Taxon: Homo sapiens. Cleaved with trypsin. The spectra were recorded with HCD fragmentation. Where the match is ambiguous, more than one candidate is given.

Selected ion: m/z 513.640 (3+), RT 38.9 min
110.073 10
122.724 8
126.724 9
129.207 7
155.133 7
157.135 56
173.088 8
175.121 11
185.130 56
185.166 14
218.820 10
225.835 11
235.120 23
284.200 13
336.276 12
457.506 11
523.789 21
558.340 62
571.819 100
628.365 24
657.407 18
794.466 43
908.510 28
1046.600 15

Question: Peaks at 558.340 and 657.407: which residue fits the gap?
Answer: Measured gap 99.067 versus residue mass 99.068: a match to valine (V).

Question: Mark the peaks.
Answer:
175.121	y1 +R
558.340	y6
657.407	y7 +V
794.466	y8 +H
908.510	y9 +N
571.819	y11^2 +PH
628.365	y12^2 +L
185.130	b2 +AL
284.200	b3 +V
157.135	a2
235.120	internal-PH
110.073	immonium H

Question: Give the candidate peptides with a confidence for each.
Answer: ALVLPHNHVAALGAR
Assignment confidence: confident, 99%
Close rivals: none close

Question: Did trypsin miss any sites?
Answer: No missed sites.